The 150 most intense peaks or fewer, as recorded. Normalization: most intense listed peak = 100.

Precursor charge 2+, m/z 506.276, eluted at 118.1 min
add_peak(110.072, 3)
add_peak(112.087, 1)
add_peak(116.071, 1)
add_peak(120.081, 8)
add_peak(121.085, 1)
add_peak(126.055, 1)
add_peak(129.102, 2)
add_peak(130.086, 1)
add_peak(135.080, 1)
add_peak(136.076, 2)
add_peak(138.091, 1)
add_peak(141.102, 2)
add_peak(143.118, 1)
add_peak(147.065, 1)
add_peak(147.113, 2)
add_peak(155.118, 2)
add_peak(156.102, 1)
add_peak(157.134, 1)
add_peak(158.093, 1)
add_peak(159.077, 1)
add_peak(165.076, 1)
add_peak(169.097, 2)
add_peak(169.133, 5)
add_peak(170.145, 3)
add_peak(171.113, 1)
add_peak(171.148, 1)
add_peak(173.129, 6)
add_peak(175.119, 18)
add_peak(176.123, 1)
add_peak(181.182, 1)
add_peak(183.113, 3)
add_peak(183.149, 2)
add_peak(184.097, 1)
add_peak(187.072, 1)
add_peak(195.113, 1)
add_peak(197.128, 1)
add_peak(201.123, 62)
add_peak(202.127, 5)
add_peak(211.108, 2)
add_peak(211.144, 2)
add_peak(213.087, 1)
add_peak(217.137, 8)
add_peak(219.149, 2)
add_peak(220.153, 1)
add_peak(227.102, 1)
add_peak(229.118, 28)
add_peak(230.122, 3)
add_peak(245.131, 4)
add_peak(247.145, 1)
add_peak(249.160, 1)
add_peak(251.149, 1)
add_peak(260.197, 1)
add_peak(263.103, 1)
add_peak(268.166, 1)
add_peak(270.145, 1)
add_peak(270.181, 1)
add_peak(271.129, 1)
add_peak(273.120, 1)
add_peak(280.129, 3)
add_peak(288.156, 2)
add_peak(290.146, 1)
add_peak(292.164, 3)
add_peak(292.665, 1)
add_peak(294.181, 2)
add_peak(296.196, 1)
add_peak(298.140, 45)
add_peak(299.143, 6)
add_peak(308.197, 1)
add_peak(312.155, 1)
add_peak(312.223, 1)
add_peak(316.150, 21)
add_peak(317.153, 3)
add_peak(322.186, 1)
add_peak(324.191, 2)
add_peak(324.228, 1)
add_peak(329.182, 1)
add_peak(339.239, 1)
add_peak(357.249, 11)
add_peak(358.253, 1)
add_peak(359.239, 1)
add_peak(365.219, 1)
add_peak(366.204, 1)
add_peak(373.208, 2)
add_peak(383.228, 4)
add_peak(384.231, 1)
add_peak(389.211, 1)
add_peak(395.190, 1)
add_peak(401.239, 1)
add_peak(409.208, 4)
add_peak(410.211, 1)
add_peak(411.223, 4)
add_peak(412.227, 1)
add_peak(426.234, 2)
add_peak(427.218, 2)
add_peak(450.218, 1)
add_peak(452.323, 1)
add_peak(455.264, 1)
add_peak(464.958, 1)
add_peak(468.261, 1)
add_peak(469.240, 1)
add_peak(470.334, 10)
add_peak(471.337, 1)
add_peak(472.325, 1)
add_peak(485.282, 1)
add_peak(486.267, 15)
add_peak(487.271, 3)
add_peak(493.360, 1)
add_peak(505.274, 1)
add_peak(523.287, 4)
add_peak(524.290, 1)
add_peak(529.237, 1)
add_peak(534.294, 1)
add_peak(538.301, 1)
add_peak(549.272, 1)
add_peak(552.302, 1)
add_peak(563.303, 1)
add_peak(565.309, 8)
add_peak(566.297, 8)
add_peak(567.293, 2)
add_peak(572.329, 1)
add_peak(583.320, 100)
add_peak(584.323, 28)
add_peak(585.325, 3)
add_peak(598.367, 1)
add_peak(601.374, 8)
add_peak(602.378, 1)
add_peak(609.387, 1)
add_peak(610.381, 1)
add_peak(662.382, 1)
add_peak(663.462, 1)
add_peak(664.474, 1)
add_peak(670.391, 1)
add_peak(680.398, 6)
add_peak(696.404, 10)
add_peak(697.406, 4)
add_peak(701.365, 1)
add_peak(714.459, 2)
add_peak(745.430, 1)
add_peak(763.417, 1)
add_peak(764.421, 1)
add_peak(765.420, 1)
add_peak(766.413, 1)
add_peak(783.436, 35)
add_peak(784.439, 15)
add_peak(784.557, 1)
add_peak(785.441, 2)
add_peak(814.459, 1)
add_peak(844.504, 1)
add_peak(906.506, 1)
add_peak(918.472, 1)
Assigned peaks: imm. R-NH3 at 112.087, y1-NH3 at 158.093, internal-PV-CO at 169.133, y1 at 175.119, y1 isotope at 176.123, internal-LP-CO at 183.149, internal-PP at 195.113, internal-PV at 197.128, a2 at 201.123, a2 isotope at 202.127, b2-H2O at 211.108, internal-LP at 211.144, b2 at 229.118, b2 isotope at 230.122, y2-NH3 at 273.120, a3 at 288.156, y2 at 290.146, y5++ at 292.164, y5++ isotope at 292.665, internal-PPV at 294.181, b3-H2O at 298.140, b3-H2O isotope at 299.143, internal-LPP at 308.197, internal-PVD at 312.155, b3 at 316.150, b3 isotope at 317.153, y3 at 389.211, internal-PPVD at 409.208, internal-PPVD isotope at 410.211, b4-H2O at 411.223, b4-H2O isotope at 412.227, y4-H2O at 468.261, y4-NH3 at 469.240, y4 at 486.267, y4 isotope at 487.271, y5-H2O at 565.309, y5-NH3 at 566.297, y5 at 583.320, y5 isotope at 584.323, y5 2nd isotope at 585.325, y6 at 696.404, y6 isotope at 697.406, y7-NH3 at 766.413, y7 at 783.436, y7 isotope at 784.439, y7 2nd isotope at 785.441
Candidate peptides:
  DLSLPPVDR | 0.80

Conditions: The sample derives from Homo sapiens. Sample details: strain: HEK293T; material: cells; method: Q Exactive, data-dependent MS/MS. Fragmented by HCD.